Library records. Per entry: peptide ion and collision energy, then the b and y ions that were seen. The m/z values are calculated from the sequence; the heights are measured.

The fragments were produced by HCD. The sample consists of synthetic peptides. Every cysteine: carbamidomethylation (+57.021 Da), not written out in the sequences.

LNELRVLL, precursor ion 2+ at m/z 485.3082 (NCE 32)
132.102 ... 42.0 (y_1)
228.134 ... 26.0 (b_2)
245.186 ... 17.0 (y_2)
500.355 ... 14.0 (y_4)
613.440 ... 44.0 (y_5)
626.362 ... 11.0 (b_5)
725.430 ... 37.0 (b_6)
742.482 ... 100.0 (y_6)
838.515 ... 21.0 (b_7)
856.525 ... 100.0 (y_7)

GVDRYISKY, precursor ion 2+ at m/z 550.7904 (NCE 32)
157.097 ... 6.0 (b_2)
182.081 ... 26.0 (y_1)
310.176 ... 22.0 (y_2)
396.206 ... 1.0 (b_7++)
397.208 ... 10.0 (y_3)
415.232 ... 4.0 (y_6++)
428.225 ... 18.0 (b_4)
460.253 ... 5.0 (b_8++)
510.292 ... 2.0 (y_4)
522.280 ... 2.0 (y_8++)
591.289 ... 28.0 (b_5)
704.373 ... 92.0 (b_6)
791.405 ... 100.0 (b_7)
829.457 ... 2.0 (y_6)
919.500 ... 41.0 (b_8)
944.484 ... 13.0 (y_7)

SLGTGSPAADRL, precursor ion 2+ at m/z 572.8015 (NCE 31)
132.102 ... 1.0 (y_1)
201.123 ... 45.0 (b_2)
258.145 ... 17.0 (b_3)
288.203 ... 10.0 (y_2)
321.682 ... 21.0 (y_6++)
359.193 ... 8.0 (b_4)
365.198 ... 3.0 (y_7++)
403.230 ... 5.0 (y_3)
416.214 ... 2.0 (b_5)
444.233 ... 2.0 (y_9++)
472.743 ... 5.0 (y_10++)
474.267 ... 7.0 (y_4)
503.246 ... 3.0 (b_6)
529.285 ... 4.0 (y_11++)
545.304 ... 11.0 (y_5)
642.357 ... 100.0 (y_6)
729.389 ... 20.0 (y_7)
786.410 ... 51.0 (y_8)
887.458 ... 15.0 (y_9)
944.480 ... 80.0 (y_10)

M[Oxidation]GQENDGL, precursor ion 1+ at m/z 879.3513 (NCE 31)
205.064 ... 25.0 (b_2)
304.150 ... 10.0 (y_3)
333.123 ... 100.0 (b_3)
418.193 ... 15.0 (y_4)
462.165 ... 43.0 (b_4)
547.236 ... 13.0 (y_5)
576.208 ... 20.0 (b_5)
691.235 ... 24.0 (b_6)

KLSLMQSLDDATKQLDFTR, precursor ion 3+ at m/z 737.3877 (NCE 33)
175.119 ... 62.1 (y_1)
242.186 ... 29.7 (b_2)
276.167 ... 13.5 (y_2)
329.218 ... 8.1 (b_3)
423.235 ... 67.5 (y_3)
442.302 ... 10.8 (b_4)
454.253 ... 29.7 (y_7++)
504.777 ... 10.8 (y_8++)
538.262 ... 43.2 (y_4)
540.296 ... 24.3 (y_9++)
566.289 ... 5.4 (b_10++)
573.343 ... 13.5 (b_5)
597.809 ... 21.6 (y_10++)
651.346 ... 62.1 (y_5)
655.323 ... 8.1 (y_11++)
701.401 ... 10.8 (b_6)
711.865 ... 8.1 (y_12++)
716.379 ... 8.1 (b_13++)
755.381 ... 40.5 (y_13++)
779.405 ... 100.0 (y_6)
780.409 ... 48.6 (b_14++)
788.433 ... 10.8 (b_7)
819.410 ... 24.3 (y_14++)
884.930 ... 40.5 (y_15++)
894.464 ... 8.1 (b_16++)
907.500 ... 37.8 (y_7)
941.472 ... 21.6 (y_16++)
984.988 ... 73.0 (y_17++)
1008.547 ... 27.0 (y_8)
1016.544 ... 13.5 (b_9)
1041.530 ... 21.6 (y_18++)
1079.584 ... 13.5 (y_9)
1131.571 ... 10.8 (b_10)
1194.611 ... 10.8 (y_10)
1202.609 ... 5.4 (b_11)
1303.656 ... 8.1 (b_12)
1309.638 ... 13.5 (y_11)
1422.722 ... 5.4 (y_12)
1509.754 ... 5.4 (y_13)

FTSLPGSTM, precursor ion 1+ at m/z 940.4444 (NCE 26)
249.123 ... 1.0 (b_2)
336.155 ... 2.0 (b_3)
449.239 ... 1.0 (b_4)
492.212 ... 100.0 (y_5)
605.296 ... 5.0 (y_6)
690.346 ... 2.0 (b_7)
692.328 ... 2.0 (y_7)
791.393 ... 3.0 (b_8)